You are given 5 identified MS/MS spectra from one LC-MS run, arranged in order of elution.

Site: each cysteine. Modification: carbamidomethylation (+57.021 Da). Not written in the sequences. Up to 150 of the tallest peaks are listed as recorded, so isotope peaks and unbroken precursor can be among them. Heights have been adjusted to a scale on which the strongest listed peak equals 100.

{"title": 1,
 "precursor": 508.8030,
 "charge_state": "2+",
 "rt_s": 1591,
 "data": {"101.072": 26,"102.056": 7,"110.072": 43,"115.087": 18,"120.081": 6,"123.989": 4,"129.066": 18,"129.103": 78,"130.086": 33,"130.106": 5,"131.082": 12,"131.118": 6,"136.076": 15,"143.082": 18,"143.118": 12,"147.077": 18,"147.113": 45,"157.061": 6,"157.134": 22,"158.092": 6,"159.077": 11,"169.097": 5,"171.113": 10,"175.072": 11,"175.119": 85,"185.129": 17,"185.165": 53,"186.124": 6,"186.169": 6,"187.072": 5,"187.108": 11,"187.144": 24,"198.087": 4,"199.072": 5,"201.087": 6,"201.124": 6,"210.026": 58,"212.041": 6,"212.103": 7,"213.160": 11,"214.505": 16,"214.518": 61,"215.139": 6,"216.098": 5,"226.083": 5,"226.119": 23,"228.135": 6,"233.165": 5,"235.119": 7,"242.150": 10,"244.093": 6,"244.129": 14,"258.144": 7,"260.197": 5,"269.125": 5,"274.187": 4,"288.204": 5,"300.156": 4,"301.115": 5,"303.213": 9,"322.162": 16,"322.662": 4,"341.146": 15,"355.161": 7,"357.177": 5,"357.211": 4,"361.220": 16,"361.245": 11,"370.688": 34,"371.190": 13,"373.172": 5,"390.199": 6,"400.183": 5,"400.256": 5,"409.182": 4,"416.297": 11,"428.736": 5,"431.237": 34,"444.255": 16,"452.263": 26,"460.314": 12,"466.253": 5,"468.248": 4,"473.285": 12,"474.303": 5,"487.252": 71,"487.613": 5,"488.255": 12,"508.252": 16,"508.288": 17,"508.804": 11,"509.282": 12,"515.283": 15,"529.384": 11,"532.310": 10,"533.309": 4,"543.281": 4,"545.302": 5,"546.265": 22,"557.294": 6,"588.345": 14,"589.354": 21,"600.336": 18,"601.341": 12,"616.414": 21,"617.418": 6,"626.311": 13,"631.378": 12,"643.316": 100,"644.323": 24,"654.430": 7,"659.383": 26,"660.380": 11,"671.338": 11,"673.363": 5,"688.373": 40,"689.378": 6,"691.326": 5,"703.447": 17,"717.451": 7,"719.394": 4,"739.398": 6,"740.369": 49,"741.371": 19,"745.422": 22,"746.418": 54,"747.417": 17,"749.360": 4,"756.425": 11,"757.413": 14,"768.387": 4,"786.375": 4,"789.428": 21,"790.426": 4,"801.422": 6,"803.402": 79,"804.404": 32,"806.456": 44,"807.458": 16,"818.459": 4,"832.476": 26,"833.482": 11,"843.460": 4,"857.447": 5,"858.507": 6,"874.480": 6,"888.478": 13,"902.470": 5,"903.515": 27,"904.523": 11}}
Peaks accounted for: 147.113 -> y1, 260.197 -> y2, 361.245 -> y3, 460.314 -> y4, 589.354 -> y5, 717.451 -> y6, 832.476 -> y7, 903.515 -> y8, 452.263 -> y8^2, 185.129 -> b2, 300.156 -> b3, 557.294 -> b5, 757.413 -> b7, 129.103 -> y1-H2O, 130.086 -> y1-NH3, 739.398 -> b7-H2O, 157.134 -> a2, 508.804 -> precursor^2, 102.056 -> immonium E, 130.106 -> y1-H2O 13C, 833.482 -> y7 13C, 904.523 -> y8 13C
Candidates: {"IADKEVTIK": "secure, 99%"}
PTMs: none; Elemental formula: C45H81N11O15; Theoretical neutral mass: 1015.5914 Da

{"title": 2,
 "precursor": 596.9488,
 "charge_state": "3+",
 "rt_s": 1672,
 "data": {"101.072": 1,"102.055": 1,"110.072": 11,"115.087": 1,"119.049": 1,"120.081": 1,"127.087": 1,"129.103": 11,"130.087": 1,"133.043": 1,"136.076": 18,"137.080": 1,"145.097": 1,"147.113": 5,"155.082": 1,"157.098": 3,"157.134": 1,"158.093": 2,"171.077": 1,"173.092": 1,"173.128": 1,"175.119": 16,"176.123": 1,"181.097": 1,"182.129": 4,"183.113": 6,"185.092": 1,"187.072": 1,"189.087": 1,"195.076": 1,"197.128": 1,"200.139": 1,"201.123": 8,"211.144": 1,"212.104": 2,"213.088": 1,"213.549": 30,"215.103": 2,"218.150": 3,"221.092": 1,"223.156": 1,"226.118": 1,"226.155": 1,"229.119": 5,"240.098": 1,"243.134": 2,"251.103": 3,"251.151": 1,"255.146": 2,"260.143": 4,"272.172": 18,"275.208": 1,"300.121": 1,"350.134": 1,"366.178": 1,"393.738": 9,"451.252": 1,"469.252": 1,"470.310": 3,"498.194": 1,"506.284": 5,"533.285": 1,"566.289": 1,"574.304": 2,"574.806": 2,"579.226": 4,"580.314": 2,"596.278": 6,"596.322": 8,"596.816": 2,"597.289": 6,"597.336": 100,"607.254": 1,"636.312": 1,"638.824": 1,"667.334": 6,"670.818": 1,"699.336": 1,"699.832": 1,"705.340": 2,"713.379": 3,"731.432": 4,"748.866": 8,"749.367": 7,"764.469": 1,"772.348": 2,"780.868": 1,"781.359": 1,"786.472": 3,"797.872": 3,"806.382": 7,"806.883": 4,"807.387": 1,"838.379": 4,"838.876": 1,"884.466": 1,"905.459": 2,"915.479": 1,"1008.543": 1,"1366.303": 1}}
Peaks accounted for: 175.119 -> y1, 786.472 -> y6, 393.738 -> y6^2, 451.252 -> y7^2, 670.818 -> y10^2, 699.336 -> y11^2, 780.868 -> y12^2, 838.379 -> y13^2, 229.119 -> b2, 158.093 -> y1-NH3, 884.466 -> y7-NH3, 638.824 -> y10-CH4SO^2, 667.334 -> y11-CH4SO^2, 748.866 -> y12-CH4SO^2, 772.348 -> y12-NH3^2, 806.382 -> y13-CH4SO^2, 201.123 -> a2, 350.134 -> YGE internal, 102.055 -> immonium E, 136.076 -> immonium Y, 137.080 -> immonium Y 13C, 176.123 -> y1 13C, 699.832 -> y11^2 13C, 749.367 -> y12-CH4SO^2 13C, 806.883 -> y13-CH4SO^2 13C, 807.387 -> y13-CH4SO^2 13C2, 838.876 -> y13^2 13C
Candidates: {"IDYGEYM[Oxidation]DKNNVRR": "secure, 99%"}
PTMs: oxidation on M7; Elemental formula: C75H117N23O26S; Theoretical neutral mass: 1787.8261 Da

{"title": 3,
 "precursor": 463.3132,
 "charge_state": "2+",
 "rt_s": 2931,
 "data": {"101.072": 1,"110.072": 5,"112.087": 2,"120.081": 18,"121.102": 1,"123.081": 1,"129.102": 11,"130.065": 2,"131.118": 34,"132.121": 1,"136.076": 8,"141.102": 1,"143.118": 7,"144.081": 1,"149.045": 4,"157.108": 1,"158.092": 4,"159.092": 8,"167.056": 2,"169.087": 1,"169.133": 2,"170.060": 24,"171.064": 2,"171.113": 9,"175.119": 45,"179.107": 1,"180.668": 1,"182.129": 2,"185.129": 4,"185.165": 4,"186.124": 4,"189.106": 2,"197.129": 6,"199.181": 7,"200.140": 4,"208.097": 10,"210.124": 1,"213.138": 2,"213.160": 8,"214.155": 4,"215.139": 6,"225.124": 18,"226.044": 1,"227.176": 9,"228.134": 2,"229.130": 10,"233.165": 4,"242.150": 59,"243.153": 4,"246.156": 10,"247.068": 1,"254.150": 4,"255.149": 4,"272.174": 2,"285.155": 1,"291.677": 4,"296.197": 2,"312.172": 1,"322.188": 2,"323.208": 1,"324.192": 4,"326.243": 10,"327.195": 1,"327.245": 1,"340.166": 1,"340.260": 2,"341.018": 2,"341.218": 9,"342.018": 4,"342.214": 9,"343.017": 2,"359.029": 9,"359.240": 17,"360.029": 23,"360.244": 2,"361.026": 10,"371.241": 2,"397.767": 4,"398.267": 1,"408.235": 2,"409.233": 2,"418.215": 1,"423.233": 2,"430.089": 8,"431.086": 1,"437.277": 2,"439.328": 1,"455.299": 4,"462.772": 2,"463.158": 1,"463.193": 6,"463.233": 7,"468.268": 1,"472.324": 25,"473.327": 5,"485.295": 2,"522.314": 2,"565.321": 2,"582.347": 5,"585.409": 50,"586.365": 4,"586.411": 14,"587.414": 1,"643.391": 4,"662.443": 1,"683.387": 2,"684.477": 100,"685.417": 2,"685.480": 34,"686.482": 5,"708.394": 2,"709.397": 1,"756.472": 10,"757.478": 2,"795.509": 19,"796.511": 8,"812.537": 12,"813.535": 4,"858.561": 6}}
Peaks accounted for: 175.119 -> y1, 246.156 -> y2, 359.240 -> y3, 472.324 -> y4, 585.409 -> y5, 684.477 -> y6, 812.537 -> y7, 242.150 -> b2, 341.218 -> b3, 157.108 -> y1-H2O, 158.092 -> y1-NH3, 229.130 -> y2-NH3, 342.214 -> y3-NH3, 455.299 -> y4-NH3, 795.509 -> y7-NH3, 225.124 -> b2-NH3, 323.208 -> b3-H2O, 324.192 -> b3-NH3, 437.277 -> b4-NH3, 214.155 -> a2, 185.129 -> LA internal, 185.165 -> VL-CO internal, 199.181 -> LL-CO internal, 200.140 -> QV-CO internal, 213.160 -> VL internal, 227.176 -> LL internal, 228.134 -> QV internal, 326.243 -> VLL internal, 340.260 -> LLL internal, 439.328 -> VLLL internal, 101.072 -> immonium Q, 112.087 -> immonium R-NH3, 243.153 -> b2 13C, 327.245 -> VLL internal 13C, 360.244 -> y3 13C, 473.327 -> y4 13C, 586.411 -> y5 13C, 587.414 -> y5 13C2, 685.480 -> y6 13C, 686.482 -> y6 13C2, 796.511 -> y7-NH3 13C, 813.535 -> y7 13C
Candidates: {"LQVLLLAR": "secure, 99%"}
PTMs: none; Elemental formula: C43H80N12O10; Theoretical neutral mass: 924.6120 Da

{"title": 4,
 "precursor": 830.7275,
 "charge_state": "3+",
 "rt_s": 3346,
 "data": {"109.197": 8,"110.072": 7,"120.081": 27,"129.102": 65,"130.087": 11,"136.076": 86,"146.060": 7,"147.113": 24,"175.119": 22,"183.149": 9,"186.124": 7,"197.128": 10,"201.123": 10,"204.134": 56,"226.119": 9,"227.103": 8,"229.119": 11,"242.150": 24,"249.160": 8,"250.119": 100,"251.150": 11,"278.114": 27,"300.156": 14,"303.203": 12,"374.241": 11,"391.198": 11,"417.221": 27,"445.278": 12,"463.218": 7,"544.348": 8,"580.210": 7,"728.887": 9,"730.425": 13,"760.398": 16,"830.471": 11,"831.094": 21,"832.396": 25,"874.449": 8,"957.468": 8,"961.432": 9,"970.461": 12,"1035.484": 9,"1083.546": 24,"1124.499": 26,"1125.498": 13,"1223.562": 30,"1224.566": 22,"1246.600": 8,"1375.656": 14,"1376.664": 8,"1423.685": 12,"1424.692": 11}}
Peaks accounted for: 175.119 -> y1, 417.221 -> y4, 832.396 -> y8, 961.432 -> y9, 1124.499 -> y10, 1223.562 -> y11, 1423.685 -> y13, 957.468 -> y17^2, 278.114 -> b2, 391.198 -> b3, 250.119 -> a2, 186.124 -> GK internal, 201.123 -> VT internal, 229.119 -> LD internal, 300.156 -> LDA internal, 463.218 -> YLDA internal, 136.076 -> immonium Y, 1125.498 -> y10 13C, 1224.566 -> y11 13C, 1424.692 -> y13 13C
Candidates: {"NYLDAIYDVTVVYEGKDDGGQR": "probable, 90%"}
PTMs: none; Elemental formula: C109H164N28O39; Theoretical neutral mass: 2489.1710 Da

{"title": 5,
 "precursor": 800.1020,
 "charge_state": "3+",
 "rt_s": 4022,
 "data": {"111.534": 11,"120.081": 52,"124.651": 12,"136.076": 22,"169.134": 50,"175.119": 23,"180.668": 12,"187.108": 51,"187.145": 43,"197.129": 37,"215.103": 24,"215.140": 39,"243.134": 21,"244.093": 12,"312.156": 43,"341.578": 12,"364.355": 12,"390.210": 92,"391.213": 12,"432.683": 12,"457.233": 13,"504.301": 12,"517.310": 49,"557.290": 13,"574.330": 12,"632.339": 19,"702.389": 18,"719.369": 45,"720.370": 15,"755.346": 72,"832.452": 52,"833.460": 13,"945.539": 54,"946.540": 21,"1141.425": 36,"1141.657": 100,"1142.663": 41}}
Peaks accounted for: 175.119 -> y1, 517.310 -> y5, 632.339 -> y6, 719.369 -> y7, 832.452 -> y8, 945.539 -> y9, 1141.657 -> y11, 215.103 -> b2, 457.233 -> b4, 187.108 -> a2, 169.134 -> PV-CO internal, 197.129 -> PV internal, 215.140 -> LE-CO internal, 243.134 -> LE internal, 312.156 -> PVD internal, 120.081 -> immonium F, 720.370 -> y7 13C, 833.460 -> y8 13C, 946.540 -> y9 13C, 1142.663 -> y11 13C
Candidates: {"DVLETPVDLAGFPVLLSDTAGLR": "probable, 90%"}
PTMs: none; Elemental formula: C108H176N26O35; Theoretical neutral mass: 2397.2791 Da

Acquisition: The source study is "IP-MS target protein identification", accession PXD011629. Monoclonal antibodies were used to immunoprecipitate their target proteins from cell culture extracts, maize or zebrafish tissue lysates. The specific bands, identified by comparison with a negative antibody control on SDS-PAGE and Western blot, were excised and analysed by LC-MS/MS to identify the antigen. Recorded for this sample: material: SDS-PAGE gel band of immunoprecipitate; treatment: immunoprecipitation with monoclonal antibody; extract: antibody pull-down, in-gel digest. enzyme=trypsin. The peptide ions were fragmented by HCD.